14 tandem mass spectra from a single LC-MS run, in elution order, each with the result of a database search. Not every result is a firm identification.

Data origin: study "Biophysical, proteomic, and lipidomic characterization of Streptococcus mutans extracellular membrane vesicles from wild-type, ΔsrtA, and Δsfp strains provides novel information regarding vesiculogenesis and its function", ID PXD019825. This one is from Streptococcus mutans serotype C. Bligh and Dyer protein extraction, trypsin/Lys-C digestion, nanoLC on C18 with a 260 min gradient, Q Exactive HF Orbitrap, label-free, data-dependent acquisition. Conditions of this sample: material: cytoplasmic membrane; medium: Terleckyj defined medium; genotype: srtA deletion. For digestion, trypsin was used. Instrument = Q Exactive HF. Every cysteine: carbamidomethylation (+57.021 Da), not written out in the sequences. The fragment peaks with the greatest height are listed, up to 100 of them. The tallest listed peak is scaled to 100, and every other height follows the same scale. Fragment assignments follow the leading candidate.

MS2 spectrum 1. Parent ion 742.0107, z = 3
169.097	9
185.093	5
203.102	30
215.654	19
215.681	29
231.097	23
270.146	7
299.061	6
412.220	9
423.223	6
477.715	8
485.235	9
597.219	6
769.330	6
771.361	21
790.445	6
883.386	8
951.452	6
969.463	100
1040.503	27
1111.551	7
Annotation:
ion	m/z
y3	423.223
y8	969.463
y8^2	485.235
y9	1040.503
y10	1111.551
b2	231.097
b8	771.361
y8-H2O	951.452
a2	203.102
internal PA	169.097
internal PAT	270.146
internal PATAA	412.220
Proposed peptide: TEPATAAENNNAAPTNSFFEK - 90%
Modifications: none; Theoretical neutral mass: 2223.0080 Da; From protein: Glucan-binding protein A (gbpA, A0A060N4E7); Location: 146-166; Protein's organism: Streptococcus mutans; Measured neutral mass: 2223.010 Da; Stretches of unproven order: T1-E2, P3-E8, P14-F18, F19-K21

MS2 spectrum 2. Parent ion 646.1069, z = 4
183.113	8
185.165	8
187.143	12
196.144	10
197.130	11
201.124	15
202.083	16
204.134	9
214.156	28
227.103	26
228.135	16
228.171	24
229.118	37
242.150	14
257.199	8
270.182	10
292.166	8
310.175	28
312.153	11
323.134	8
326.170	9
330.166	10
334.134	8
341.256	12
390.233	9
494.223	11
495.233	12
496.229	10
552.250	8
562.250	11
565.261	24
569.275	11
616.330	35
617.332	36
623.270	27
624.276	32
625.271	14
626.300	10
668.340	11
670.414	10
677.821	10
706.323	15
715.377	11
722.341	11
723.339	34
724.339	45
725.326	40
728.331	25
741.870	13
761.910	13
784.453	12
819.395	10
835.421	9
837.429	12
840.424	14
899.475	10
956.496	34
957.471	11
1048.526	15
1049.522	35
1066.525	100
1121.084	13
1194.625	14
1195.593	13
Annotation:
ion	m/z
y2	310.175
y4	569.275
y5	668.340
y7	840.424
y9	1066.525
y10	1194.625
y13^2	761.910
y15^2	899.475
y16^2	956.496
y19^2	1121.084
b2	228.171
b3	341.256
b6	670.414
b7	784.453
y2-H2O	292.166
y4-NH3	552.250
y6-NH3	722.341
y9-H2O	1048.526
internal IDT-H2O	312.153
internal IDT	330.166
Proposed peptide: VKIDTINFQTVKKPETAVQMYK - 99%
Modifications: none; Theoretical neutral mass: 2580.3985 Da; From protein: Oligopeptide ABC transporter, substrate-binding protein OppA (oppA, Q8DW25); Location: 244-265; Protein's organism: Streptococcus mutans; Measured neutral mass: 2580.398 Da; Stretches of unproven order: V1-K2, D4-I6, F8-Q9, T10-K12, P14-E15, T16-A17, Q19-M20, Y21-K22

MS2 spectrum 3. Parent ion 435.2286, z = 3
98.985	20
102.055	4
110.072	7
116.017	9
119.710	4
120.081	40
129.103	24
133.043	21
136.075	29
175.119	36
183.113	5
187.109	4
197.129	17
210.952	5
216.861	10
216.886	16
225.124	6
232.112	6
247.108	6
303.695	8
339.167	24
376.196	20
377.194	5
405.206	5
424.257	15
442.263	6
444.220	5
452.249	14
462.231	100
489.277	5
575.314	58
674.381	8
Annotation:
ion	m/z
y1	175.119
y3	405.206
y4	462.231
y5	575.314
y6	674.381
y4-H2O	444.220
b2-H2O	225.124
b4-H2O	339.167
b5-H2O	452.249
a1	102.055
imm C(cam)	133.043
Proposed peptide: ELGGLCVIGTER - 90%
Modifications: only the fixed ones; Theoretical neutral mass: 1302.6602 Da; From protein: Protein translocase subunit SecA (secA, Q8DSF0); Location: 502-513; Protein's organism: Streptococcus mutans; Measured neutral mass: 1302.664 Da; Stretches of unproven order: E1-C6, T10-E11

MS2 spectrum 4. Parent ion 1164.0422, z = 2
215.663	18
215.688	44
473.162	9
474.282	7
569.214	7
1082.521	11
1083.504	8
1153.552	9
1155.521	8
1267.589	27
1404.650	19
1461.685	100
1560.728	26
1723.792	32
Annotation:
ion	m/z
y3	474.282
y8	1082.521
y9	1153.552
y10	1267.589
y11	1404.650
y12	1461.685
y13	1560.728
y14	1723.792
b5-H2O	473.162
prec-NH3^2	1155.521
Proposed peptide: NSDSSIYVGHNASYQTEWLR - 90%
Modifications: none; Theoretical neutral mass: 2326.0614 Da; From protein: ABC transporter permease (IGS65_002675, A0AAX1K3R7); Location: 167-186; Protein's organism: Streptococcus mutans; Measured neutral mass: 2326.070 Da; Stretches of unproven order: N1-I6, S13-E17, W18-R20

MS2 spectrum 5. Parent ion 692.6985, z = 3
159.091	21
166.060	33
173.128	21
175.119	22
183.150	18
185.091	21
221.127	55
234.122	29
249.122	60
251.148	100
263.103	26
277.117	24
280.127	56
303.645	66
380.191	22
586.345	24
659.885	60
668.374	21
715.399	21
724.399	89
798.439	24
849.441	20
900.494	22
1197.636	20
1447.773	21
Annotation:
ion	m/z
y2	280.127
b2	251.148
b3	380.191
b10^2	586.345
b11^2	659.885
b12^2	724.399
y2-NH3	263.103
b12-H2O^2	715.399
internal SP	185.091
internal FT-CO	221.127
internal FT	249.122
internal FE	277.117
Proposed peptide: IHEKRPLSPLFEFTTFN - 90%
Modifications: none; Theoretical neutral mass: 2075.0840 Da; From protein: Ribose-phosphate pyrophosphokinase 1 (prs1, Q8DWM2); Location: 306-322; Protein's organism: Streptococcus mutans; Measured neutral mass: 2075.074 Da; Stretches of unproven order: I1-H2, K4-L10, F13-T15, F16-N17

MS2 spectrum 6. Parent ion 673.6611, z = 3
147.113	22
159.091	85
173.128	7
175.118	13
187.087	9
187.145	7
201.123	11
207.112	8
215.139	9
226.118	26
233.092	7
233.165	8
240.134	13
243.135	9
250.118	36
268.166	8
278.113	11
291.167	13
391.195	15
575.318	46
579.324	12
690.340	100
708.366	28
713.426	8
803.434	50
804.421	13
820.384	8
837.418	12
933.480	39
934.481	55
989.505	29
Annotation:
ion	m/z
y1	147.113
y3	291.167
y6	575.318
y7	690.340
y8	803.434
y9	989.505
b3-H2O	240.134
internal TV-CO	173.128
internal TL-CO	187.145
internal TV	201.123
internal TL	215.139
internal LE	243.135
imm W	159.091
Proposed peptide: GTVEENGTLEWIDGNLGSK - 90%
Modifications: none; Theoretical neutral mass: 2017.9593 Da; From protein: FeS assembly protein SufB (SMU_1293c, Q8DTP0); Location: 271-289; Protein's organism: Streptococcus mutans; Measured neutral mass: 2017.961 Da; Stretches of unproven order: G1-E10, G14-L16, G17-S18
Likely co-fragmented peptide: NYIATIEDYPQEGVTFR, charge 3, m/z 672.66; its peaks: y1 175.118, b2 278.113, b3 391.195, y5 579.324, y6 708.366, y8 933.480

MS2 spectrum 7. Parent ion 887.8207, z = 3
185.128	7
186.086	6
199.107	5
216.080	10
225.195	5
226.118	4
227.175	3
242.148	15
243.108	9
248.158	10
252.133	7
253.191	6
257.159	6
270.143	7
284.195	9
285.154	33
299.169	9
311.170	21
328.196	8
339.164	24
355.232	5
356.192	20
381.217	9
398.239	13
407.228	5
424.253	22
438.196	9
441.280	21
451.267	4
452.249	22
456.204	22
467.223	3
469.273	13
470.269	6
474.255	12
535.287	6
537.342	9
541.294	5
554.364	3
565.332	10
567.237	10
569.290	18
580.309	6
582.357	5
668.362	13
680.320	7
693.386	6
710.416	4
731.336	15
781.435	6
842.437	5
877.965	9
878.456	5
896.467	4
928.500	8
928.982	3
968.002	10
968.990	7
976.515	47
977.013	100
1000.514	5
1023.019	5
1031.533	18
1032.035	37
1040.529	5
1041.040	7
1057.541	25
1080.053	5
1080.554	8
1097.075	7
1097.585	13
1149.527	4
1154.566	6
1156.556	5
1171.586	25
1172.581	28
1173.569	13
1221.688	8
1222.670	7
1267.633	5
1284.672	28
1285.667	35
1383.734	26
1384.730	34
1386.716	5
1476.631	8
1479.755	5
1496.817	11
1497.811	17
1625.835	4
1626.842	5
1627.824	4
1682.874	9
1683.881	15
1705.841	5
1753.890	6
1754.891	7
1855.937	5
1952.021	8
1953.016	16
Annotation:
ion	m/z
y2	248.158
y4	474.255
y6	731.336
y8	1000.514
y9	1057.541
y10	1171.586
y11	1284.672
y12	1383.734
y13	1496.817
y15	1682.874
y18	1952.021
y18^2	976.515
y19^2	1040.529
y20^2	1097.075
b2	185.128
b3	299.169
b4	356.192
b5	469.273
b6	582.357
b7	710.416
y10-NH3	1154.566
y11-NH3	1267.633
y18-NH3^2	968.002
y19-H2O^2	1031.533
y19-NH3^2	1032.035
b4-NH3	339.164
b5-H2O	451.267
b5-NH3	452.249
b6-NH3	565.332
b7-NH3	693.386
a4	328.196
a5	441.280
a6	554.364
internal ANG	243.108
internal PTA-H2O	252.133
internal PTA	270.143
internal GLL	284.195
internal NGL	285.154
internal LLQ	355.232
internal NGLL	398.239
internal PTAGE	456.204
internal PTAGEI	569.290
y18^2 isotope	977.013
y19^2 isotope	1041.040
y20^2 isotope	1097.585
y10 isotope	1172.581
y11 isotope	1285.667
y12 isotope	1384.730
y13 isotope	1497.811
y15 isotope	1683.881
y18 isotope	1953.016
Proposed peptide: LANGLLQPTAGEIVINGLRPCPETK - 99%
Modifications: only the fixed ones; Theoretical neutral mass: 2660.4320 Da; From protein: ABC transporter ATP-binding protein (IGS65_002335, A0AAX1K3Q0); Location: 52-76; Protein's organism: Streptococcus mutans; Measured neutral mass: 2660.440 Da; Stretches of unproven order: L1-A2, P8-A10, G11-E12, L18-R19, P20-C21, P22-E23, T24-K25

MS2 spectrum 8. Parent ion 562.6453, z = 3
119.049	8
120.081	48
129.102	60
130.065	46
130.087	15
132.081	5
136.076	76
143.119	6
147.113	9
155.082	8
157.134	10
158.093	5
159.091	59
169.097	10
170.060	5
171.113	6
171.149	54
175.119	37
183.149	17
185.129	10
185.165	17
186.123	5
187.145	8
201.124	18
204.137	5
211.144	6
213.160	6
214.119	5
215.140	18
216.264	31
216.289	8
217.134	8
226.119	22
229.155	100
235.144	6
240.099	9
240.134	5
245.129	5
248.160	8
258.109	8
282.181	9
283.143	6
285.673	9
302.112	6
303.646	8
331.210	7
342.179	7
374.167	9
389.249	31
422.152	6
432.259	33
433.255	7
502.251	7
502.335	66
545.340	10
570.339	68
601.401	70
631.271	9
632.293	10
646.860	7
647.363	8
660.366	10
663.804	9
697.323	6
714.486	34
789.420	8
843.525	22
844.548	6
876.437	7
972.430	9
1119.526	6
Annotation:
ion	m/z
y1	175.119
y3	389.249
y4	502.335
y5	601.401
y6	714.486
y7	843.525
b2	214.119
b3	342.179
b8	972.430
y1-NH3	158.093
b6-H2O	697.323
a2	186.123
internal PFE	374.167
internal PFEQE	631.271
imm F	120.081
Proposed peptide: VNQPFEQELVLTIR - 99%
Modifications: none; Theoretical neutral mass: 1684.9148 Da; From protein: Rqc2 homolog RqcH (rqcH, A0AAX1K3R5); Location: 27-40; Protein's organism: Streptococcus mutans; Measured neutral mass: 1684.914 Da; Stretches of unproven order: V1-N2, P4-Q7, T12-I13

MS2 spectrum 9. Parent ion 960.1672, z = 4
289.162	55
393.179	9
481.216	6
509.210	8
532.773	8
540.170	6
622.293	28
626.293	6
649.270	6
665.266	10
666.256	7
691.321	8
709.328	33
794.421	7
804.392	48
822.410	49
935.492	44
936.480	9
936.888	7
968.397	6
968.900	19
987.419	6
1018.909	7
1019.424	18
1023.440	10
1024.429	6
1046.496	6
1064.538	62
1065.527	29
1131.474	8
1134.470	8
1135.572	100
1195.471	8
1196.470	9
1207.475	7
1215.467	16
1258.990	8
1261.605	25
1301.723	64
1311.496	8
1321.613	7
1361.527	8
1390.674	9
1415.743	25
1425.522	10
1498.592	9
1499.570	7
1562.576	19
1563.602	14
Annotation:
ion	m/z
y2	289.162
y5	649.270
y8	1023.440
y10	1195.471
y12	1425.522
y13	1562.576
y16^2	968.397
y17^2	1018.909
y20^2	1215.467
y21^2	1258.990
b5	509.210
b6	622.293
b7	709.328
b8	822.410
b9	935.492
b10	1064.538
b10^2	532.773
b11	1135.572
y12-CH4SO	1361.527
y13-CH4SO	1498.592
b7-H2O	691.321
b8-H2O	804.392
b13-H2O	1390.674
a5	481.216
internal PYLHD	626.293
y10 isotope	1196.470
Proposed peptide: AANDHLSILEAWSYDDTPYLHDDGDNM(ox)INMDNR - 60%; AANDHLSILEAWSYDDTPYLHDDGDNMINM(ox)DNR - 40%
From protein: dextransucrase (gtfC, M4JD26); Location: 506-538; Protein's organism: Streptococcus mutans; Measured neutral mass: 3836.640 Da

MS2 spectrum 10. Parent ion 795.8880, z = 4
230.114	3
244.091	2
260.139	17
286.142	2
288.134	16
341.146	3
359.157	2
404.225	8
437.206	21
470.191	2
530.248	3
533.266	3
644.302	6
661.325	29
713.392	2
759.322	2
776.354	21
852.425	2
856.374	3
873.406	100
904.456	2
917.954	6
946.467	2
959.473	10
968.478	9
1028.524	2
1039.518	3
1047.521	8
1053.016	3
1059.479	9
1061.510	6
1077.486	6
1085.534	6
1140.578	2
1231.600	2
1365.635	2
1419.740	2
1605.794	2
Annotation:
ion	m/z
y3	404.225
y4	533.266
y5	661.325
y6	776.354
y7	873.406
y7^2	437.206
y8	1059.479
y8^2	530.248
b2	288.134
b9	1077.486
b15^2	917.954
b16^2	968.478
b17^2	1061.510
y5-NH3	644.302
y6-NH3	759.322
y7-NH3	856.374
b16-H2O^2	959.473
b17-NH3^2	1053.016
a2	260.139
internal TQ	230.114
internal DQ	244.091
internal PDQ	341.146
internal QET	359.157
internal PDQE	470.191
Proposed peptide: TWTQSTEKDFRPLLMTWWPDQETQR - 90%
Modifications: none; Theoretical neutral mass: 3179.5135 Da; From protein: Glucosyltransferase-SI (gtfC, P13470); Location: 283-307; Protein's organism: Streptococcus mutans; Measured neutral mass: 3179.523 Da; Stretches of unproven order: T1-W2, T3-D9, F10-M15, T23-R25

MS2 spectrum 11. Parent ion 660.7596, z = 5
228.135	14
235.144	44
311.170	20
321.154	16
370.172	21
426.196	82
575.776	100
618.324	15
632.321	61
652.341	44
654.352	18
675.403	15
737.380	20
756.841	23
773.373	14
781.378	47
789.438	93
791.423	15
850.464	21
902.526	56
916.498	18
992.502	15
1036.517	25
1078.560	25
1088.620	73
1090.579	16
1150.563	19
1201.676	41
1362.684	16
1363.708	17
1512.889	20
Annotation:
ion	m/z
y7	675.403
y8	789.438
y9	902.526
y10	1088.620
y11	1201.676
y14	1512.889
b6	652.341
b7	781.378
b10	1036.517
b11	1150.563
b11^2	575.776
b12^2	632.321
b13	1362.684
internal NL	228.135
internal PVN	311.170
internal PSAN	370.172
internal PVND	426.196
Proposed peptide: SKDHAIEPSANLVPVNDPTLLWINSGVATLK - 90%
Modifications: none; Theoretical neutral mass: 3298.7561 Da; From protein: Alanine--tRNA ligase (alaS, Q8CWY0); Location: 19-49; Protein's organism: Streptococcus mutans; Measured neutral mass: 3298.762 Da; Stretches of unproven order: S1-I6, P8-A10, P14-D17, P18-L20, S25-K31

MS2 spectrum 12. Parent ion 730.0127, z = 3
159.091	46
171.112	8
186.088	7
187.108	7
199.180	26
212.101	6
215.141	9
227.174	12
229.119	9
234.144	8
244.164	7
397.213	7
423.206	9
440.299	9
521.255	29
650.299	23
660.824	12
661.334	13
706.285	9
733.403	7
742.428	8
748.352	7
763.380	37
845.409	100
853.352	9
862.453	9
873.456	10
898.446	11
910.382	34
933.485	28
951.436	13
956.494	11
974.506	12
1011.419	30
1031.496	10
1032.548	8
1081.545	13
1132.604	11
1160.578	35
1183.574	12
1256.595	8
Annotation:
ion	m/z
y6	706.285
y7	853.352
y8	910.382
y9	1011.419
b2	229.119
b9	951.436
b11-NH3	1160.578
Proposed peptide: LDDPNPAVELLTGFDDEEAK - 90%
Modifications: none; Theoretical neutral mass: 2187.0219 Da; From protein: Single-stranded-DNA-specific exonuclease RecJ (recJ, A0AAX1K3K9); Location: 291-310; Protein's organism: Streptococcus mutans; Measured neutral mass: 2187.016 Da; Stretches of unproven order: L1-D2, D3-E9, D15-K20
Likely co-fragmented peptide: IIGIDLGTTNSAVAVLEGTESK, charge 3, m/z 730.07; its peaks: b2 227.174, y2 234.144, y5 521.255, y6 650.299, y7 763.380, y8 862.453, y9 933.485, y10 1032.548

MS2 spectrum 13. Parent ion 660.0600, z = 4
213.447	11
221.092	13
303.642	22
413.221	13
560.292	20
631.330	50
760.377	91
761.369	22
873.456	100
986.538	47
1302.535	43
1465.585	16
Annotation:
ion	m/z
y3	413.221
y4	560.292
y5	631.330
y6	760.377
y7	873.456
y8	986.538
b2	221.092
Proposed peptide: YGEDDDRVDSIAEWLLEAFHTR - 90%
Modifications: none; Theoretical neutral mass: 2636.2143 Da; From protein: Formate acetyltransferase (pfl, Q59934); Location: 566-587; Protein's organism: Streptococcus mutans; Measured neutral mass: 2636.211 Da; Stretches of unproven order: Y1-G2, E3-W14, H20-R22

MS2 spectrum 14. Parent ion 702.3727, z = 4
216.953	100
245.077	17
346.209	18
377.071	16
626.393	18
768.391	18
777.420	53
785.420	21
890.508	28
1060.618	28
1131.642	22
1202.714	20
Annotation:
ion	m/z
y4	346.209
y8	777.420
y9	890.508
y11	1060.618
y12	1131.642
b9	785.420
b9-NH3	768.391
internal ED	245.077
Proposed peptide: VINSGATAAYVAEDELAAGLLNGLFAAGK - 60%
Measured neutral mass: 2805.462 Da